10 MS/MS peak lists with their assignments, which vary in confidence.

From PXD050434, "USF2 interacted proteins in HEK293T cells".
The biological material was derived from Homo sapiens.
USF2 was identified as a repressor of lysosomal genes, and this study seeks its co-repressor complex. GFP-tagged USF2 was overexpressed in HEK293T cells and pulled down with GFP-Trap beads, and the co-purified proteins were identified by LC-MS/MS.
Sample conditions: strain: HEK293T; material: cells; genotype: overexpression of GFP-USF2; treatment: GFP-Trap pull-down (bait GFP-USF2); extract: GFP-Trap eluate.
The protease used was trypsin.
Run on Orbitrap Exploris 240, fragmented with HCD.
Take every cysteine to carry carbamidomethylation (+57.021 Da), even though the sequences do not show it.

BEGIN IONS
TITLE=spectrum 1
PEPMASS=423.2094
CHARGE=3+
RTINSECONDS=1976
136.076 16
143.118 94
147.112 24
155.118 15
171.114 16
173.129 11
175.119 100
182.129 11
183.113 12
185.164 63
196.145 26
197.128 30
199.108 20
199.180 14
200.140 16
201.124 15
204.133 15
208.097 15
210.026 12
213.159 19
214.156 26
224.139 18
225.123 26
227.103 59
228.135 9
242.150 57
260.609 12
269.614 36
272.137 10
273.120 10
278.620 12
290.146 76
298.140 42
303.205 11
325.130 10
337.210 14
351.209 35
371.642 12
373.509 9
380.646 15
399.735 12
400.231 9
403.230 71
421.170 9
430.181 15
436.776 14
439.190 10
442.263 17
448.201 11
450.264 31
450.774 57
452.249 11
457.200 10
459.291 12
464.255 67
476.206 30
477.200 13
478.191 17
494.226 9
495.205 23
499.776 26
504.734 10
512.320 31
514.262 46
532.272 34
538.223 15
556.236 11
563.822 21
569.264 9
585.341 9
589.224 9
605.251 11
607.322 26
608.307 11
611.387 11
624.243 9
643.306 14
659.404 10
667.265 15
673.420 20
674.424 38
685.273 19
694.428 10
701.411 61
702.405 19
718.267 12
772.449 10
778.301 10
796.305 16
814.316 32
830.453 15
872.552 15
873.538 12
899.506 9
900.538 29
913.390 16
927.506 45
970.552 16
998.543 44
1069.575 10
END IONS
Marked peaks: y1 175.119, y2 290.146, y3 403.230, y4 556.236, y4++ 278.620, y5 685.273, y6 814.316, y7 913.390, y7++ 457.200, b2 242.150, y2-H2O 272.137, y2-NH3 273.120, y4-H2O 538.223, y4-H2O++ 269.614, y5-H2O 667.265, y6-H2O 796.305, y8-H2O++ 504.734, b2-H2O 224.139, b2-NH3 225.123, a2 214.156
Hits:
1) IQLVEEELDR with an aluminium ion in place of three protons (+23.958 Da) (unlocalised) (90%)

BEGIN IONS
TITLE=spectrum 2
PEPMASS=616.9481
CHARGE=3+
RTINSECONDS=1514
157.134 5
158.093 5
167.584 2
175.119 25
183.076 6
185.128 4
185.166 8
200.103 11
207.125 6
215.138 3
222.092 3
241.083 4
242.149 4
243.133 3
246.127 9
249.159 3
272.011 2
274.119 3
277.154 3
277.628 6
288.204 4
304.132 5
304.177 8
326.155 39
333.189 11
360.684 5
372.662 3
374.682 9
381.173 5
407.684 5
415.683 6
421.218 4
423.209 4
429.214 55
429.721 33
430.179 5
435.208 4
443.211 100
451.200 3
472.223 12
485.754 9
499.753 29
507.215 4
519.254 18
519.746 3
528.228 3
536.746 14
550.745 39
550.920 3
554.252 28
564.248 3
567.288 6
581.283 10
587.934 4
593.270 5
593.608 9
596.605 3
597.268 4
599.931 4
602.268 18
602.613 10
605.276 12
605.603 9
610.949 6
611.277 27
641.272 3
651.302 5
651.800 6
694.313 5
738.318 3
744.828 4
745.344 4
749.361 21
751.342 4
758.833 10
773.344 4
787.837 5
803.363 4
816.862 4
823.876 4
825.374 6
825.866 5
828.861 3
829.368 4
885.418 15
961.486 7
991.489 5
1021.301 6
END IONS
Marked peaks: none
Hits: no reliable match

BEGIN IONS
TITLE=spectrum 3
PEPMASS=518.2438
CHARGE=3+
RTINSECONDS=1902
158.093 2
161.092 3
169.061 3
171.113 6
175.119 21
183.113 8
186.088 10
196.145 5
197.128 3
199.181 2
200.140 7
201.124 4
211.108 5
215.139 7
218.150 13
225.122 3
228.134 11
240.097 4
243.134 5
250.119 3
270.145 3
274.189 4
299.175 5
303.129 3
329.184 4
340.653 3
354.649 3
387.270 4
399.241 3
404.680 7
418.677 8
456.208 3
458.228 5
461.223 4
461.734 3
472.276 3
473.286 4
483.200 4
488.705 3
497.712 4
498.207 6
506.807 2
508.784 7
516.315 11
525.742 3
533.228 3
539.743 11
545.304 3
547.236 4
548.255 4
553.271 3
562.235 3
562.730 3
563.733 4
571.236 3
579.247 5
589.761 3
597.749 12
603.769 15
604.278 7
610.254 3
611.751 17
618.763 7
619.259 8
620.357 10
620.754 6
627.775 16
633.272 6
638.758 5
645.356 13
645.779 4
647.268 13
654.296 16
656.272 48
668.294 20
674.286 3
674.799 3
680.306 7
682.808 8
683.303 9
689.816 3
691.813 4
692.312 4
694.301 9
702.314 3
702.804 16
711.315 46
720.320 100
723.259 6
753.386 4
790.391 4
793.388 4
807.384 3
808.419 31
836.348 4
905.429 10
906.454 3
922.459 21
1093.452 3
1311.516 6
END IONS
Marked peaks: y2 218.150, y9++ 571.236, y10++ 627.775, y11++ 691.813, y12++ 720.320, b2 171.113, b3 299.175, b5 579.247, b7 836.348, y2-H2O 200.140, y2-NH3 201.124, y3-H2O 329.184, y4-NH3 458.228, y9-H2O++ 562.235, y9-NH3++ 562.730, y11-H2O++ 682.808, y11-NH3++ 683.303, y12-H2O++ 711.315, y11++ isotope 692.312
Hits:
1) IGQLEEQLEQEAK + a calcium ion in place of two protons (+37.947 Da) (site open) (90%)
Protein's organism: Homo sapiens

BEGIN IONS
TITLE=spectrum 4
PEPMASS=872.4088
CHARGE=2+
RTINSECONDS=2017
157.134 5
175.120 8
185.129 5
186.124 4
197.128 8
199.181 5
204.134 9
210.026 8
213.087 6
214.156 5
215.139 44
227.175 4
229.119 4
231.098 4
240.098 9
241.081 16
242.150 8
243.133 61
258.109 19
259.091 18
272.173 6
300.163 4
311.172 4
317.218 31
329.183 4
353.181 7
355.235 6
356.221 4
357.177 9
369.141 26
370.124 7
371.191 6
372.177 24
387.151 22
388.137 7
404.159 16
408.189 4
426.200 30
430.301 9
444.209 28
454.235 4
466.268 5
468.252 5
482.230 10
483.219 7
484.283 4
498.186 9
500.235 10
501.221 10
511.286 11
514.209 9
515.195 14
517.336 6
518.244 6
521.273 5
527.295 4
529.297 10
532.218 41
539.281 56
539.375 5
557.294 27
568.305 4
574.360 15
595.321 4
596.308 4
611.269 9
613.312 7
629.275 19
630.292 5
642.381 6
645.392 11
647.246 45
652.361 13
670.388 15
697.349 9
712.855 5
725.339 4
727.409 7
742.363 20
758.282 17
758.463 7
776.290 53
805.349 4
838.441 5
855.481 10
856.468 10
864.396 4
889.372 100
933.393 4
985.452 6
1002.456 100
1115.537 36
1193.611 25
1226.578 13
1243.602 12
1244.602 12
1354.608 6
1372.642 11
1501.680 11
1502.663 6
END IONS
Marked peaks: y3 404.159, y4 532.218, y5 647.246, y6 776.290, y7 889.372, y8 1002.456, y9 1115.537, y10 1243.602, y11 1372.642, y12 1501.680, b2 243.133, b3 372.177, b4 501.221, b5 629.275, b6 742.363, y4-H2O 514.209, y4-NH3 515.195, y6-H2O 758.282, y10-NH3 1226.578, b5-H2O 611.269, b6-NH3 725.339, a2 215.139, int. II-CO 199.181, int. QI-CO 214.156, int. II 227.175, int. EE-CO 231.098, int. EQ-H2O 240.098, int. EE-H2O 241.081, int. QI 242.150, int. EQ 258.109, int. EE 259.091, int. EQI-H2O 353.181, int. QII 355.235, int. EEQ-H2O 369.141, int. EEE-H2O 370.124, int. EQI 371.191, int. EEQ 387.151, int. EEE 388.137, int. EEQI 500.235, y10 isotope 1244.602
Hits:
1) LEEEQIILEDQN[Ammonia-loss]CK (70%)

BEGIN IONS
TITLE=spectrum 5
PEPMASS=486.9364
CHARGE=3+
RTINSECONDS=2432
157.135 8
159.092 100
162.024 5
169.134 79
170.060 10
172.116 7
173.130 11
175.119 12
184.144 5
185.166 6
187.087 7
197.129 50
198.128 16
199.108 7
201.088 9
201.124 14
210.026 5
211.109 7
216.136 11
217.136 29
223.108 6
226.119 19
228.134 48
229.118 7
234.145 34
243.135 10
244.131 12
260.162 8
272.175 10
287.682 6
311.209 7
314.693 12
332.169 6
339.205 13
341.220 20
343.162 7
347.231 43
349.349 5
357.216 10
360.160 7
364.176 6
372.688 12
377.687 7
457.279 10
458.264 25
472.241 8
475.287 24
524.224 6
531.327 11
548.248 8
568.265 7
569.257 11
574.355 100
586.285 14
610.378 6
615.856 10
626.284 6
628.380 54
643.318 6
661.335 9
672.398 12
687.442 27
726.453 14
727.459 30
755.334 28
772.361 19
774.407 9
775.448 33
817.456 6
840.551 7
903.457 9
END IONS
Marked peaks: y2 234.145, y3 347.231, y4 475.287, y5 574.355, y5++ 287.682, y6 687.442, y11++ 672.398, b2 244.131, b3 357.216, b4 472.241, b5 586.285, b6 772.361, y4-H2O 457.279, y4-NH3 458.264, b2-H2O 226.119, b3-H2O 339.205, b5-H2O 568.265, b5-NH3 569.257, b6-NH3 755.334, b6-H2O++ 377.687, a2 216.136, int. LS-CO 173.130, int. LS 201.124, int. VQ 228.134, int. IN[Deamidated] 229.118, int. IVQ 341.220, int. IN[Deamidated]N 343.162, imm. W 159.092
Hits:
1) DKIN[Deamidated]NWIVQLSK (90%)
2) DKINN[Deamidated]WIVQLSK (5%)
The fragments leave the site open.
Monoisotopic mass: 1457.7878 Da; Matched intensity: 53%; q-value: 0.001; Residues the ladder does not order: S11-K12

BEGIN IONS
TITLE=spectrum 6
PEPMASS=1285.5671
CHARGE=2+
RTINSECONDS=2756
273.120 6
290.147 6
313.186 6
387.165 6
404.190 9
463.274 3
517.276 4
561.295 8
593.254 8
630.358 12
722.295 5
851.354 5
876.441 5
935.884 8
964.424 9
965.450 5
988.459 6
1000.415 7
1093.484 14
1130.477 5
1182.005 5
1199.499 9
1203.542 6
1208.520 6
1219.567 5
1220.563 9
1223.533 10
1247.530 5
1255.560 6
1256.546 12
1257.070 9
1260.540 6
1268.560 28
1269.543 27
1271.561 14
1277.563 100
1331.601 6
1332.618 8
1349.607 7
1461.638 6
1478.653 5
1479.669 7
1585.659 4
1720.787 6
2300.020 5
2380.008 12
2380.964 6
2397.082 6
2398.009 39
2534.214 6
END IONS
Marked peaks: y2 290.147, y3 404.190, y4 517.276, y5 630.358, y10 1219.567, b3 313.186, b5 593.254, b6 722.295, b7 851.354, b8 964.424, b9 1093.484, y2-NH3 273.120, y3-NH3 387.165, y11-NH3 1331.601
Hits:
1) IAQLEEELEEEQSNMELLNDR and a calcium ion in place of two protons (+37.947 Da), position not fixed by the fragments (90%)
Protein's organism: Homo sapiens

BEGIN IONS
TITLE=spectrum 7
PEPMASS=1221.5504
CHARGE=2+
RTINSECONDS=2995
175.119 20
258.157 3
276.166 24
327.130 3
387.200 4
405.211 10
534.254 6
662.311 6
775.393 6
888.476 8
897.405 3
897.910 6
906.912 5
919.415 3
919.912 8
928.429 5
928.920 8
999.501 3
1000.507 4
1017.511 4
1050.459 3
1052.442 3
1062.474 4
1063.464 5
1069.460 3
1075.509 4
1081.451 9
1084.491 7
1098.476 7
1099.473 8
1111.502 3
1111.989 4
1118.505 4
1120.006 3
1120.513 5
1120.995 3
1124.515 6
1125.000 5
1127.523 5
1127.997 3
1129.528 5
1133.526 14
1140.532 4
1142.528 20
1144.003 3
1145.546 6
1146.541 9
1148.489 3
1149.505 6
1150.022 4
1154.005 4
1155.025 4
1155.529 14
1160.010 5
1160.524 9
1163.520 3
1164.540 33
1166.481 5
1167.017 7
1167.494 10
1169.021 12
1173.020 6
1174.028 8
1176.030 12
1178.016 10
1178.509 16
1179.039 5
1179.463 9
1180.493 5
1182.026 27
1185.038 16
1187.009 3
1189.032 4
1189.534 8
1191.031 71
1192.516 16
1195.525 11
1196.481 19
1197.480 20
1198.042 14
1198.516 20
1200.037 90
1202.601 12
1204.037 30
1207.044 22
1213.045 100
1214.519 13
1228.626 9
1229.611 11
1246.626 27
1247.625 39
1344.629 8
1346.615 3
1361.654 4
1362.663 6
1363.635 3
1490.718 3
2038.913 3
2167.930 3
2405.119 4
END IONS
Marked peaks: y1 175.119, y2 276.166, y3 405.211, y4 534.254, y5 662.311, y6 775.393, y7 888.476, y8 1017.511, y10 1246.626, y11 1361.654, b10 1081.451, b11 1196.481, y2-H2O 258.157, y3-H2O 387.200, y8-H2O 999.501, y8-NH3 1000.507, y10-H2O 1228.626, y10-NH3 1229.611, y11-NH3 1344.629, y18-NH3++ 1084.491, y19-NH3++ 1120.006, y20-H2O++ 1155.025, y20-NH3++ 1155.529, b4-H2O 327.130, b11-NH3 1179.463, precursor-NH3++ 1213.045, y19-NH3++ isotope 1120.513, b11 isotope 1197.480, y10 isotope 1247.625, y11 isotope 1362.663
Hits:
1) DAASLESQLQDTQELLQEETR with a calcium ion in place of two protons (+37.947 Da); the site is not settled (90%)
Protein's organism: Homo sapiens

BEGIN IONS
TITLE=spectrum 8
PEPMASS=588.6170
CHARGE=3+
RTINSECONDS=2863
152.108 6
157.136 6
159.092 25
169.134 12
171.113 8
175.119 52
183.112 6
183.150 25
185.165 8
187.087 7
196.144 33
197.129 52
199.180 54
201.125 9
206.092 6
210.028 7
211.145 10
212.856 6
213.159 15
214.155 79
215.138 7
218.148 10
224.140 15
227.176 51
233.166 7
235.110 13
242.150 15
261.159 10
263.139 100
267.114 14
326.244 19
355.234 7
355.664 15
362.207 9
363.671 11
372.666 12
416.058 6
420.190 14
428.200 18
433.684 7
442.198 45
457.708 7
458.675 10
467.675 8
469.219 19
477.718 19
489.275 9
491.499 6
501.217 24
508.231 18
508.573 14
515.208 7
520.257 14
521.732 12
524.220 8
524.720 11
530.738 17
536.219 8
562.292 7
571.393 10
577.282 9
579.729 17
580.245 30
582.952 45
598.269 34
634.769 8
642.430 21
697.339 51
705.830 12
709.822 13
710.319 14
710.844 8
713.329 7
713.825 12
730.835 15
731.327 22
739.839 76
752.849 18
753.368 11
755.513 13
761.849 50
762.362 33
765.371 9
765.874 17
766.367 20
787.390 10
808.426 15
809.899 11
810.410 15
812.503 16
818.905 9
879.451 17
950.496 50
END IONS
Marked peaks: y1 175.119, y3 469.219, y4 598.269, y5 697.339, y6 810.410, y8++ 524.720, y11++ 713.329, y12++ 761.849, b2 242.150, y4-H2O 580.245, y12-H2O++ 752.849, b2-H2O 224.140, a2 214.155, precursor-NH3+++ 582.952, y11++ isotope 713.825
Hits:
1) QLPIYTEAIVEMYR and a calcium ion in place of two protons (+37.947 Da), position not fixed by the fragments (90%)
Protein's organism: Homo sapiens

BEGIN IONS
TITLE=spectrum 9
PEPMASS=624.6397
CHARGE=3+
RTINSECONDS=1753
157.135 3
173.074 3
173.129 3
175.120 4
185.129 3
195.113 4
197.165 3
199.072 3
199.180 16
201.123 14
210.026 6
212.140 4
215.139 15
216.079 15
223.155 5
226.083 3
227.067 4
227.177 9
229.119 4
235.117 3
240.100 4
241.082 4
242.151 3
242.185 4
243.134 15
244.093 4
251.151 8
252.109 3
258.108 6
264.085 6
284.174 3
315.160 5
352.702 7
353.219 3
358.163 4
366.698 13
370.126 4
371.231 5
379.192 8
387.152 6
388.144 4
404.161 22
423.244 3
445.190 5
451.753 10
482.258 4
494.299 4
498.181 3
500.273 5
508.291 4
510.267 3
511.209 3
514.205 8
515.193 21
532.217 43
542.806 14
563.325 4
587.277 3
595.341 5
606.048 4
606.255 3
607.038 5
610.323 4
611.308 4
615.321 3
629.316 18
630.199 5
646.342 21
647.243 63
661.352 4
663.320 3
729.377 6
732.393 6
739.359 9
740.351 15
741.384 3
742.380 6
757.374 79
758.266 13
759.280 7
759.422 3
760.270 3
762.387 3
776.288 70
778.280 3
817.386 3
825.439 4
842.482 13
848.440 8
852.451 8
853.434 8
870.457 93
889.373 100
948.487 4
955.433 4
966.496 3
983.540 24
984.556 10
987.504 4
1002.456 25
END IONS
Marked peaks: y3 404.161, y4 532.217, y5 647.243, y6 776.288, y7 889.373, y7++ 445.190, y8 1002.456, b2 242.185, b3 371.231, b4 500.273, b5 629.316, b5++ 315.160, b6 757.374, b6++ 379.192, b7 870.457, b8 983.540, y4-H2O 514.205, y4-NH3 515.193, b3-H2O 353.219, b4-H2O 482.258, b5-H2O 611.308, b6-H2O 739.359, b6-NH3 740.351, b7-H2O 852.451, b7-NH3 853.434, a6 729.377, int. II-CO 199.180, int. LE-CO 215.139, int. QN[Ammonia-loss] 226.083, int. II 227.177, int. EQ-H2O 240.100, int. QI 242.151, int. LE 243.134, int. DQ 244.093, int. EQ 258.108, int. LED 358.163, int. EEQ 387.152
Hits:
1) KLEEEQIILEDQN[Ammonia-loss]CK (70%)

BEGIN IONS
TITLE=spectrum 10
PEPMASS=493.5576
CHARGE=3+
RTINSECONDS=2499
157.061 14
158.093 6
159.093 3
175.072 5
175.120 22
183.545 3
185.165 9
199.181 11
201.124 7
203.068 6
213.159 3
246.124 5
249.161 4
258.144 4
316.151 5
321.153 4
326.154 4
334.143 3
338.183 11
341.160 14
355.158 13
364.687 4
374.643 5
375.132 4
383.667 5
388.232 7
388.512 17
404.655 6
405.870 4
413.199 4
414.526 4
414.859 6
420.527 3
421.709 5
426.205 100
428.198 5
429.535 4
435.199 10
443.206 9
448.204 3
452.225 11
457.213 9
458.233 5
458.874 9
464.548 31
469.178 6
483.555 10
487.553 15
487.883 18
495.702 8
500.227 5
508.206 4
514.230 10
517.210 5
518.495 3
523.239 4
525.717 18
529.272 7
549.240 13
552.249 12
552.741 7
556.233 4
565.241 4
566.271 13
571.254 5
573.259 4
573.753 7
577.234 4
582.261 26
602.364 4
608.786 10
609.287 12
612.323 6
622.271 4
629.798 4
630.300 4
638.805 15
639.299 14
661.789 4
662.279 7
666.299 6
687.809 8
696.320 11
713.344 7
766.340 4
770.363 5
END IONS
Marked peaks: y1 175.120, y2 338.183, y3 452.225, y4 566.271, y5 713.344, y6 770.363, y7++ 469.178, y8++ 525.717, y9++ 582.261, y9+++ 388.512, y10++ 638.805, y10+++ 426.205, y11++ 696.320, y11+++ 464.548, b2 203.068, b3 316.151, b7 766.340, y1-NH3 158.093, y2-NH3 321.153, y3-NH3 435.199, y4-NH3 549.240, y8-NH3++ 517.210, y9-H2O++ 573.259, y9-NH3++ 573.753, y10-H2O++ 629.798, y10-NH3++ 630.300, y11-NH3++ 687.809, a2 175.072, precursor-H2O+++ 487.553, precursor-NH3+++ 487.883
Hits:
1) SDLLLEGFNNYR, carrying a calcium ion in place of two protons (+37.947 Da) at an undetermined site (90%)
Protein's organism: Homo sapiens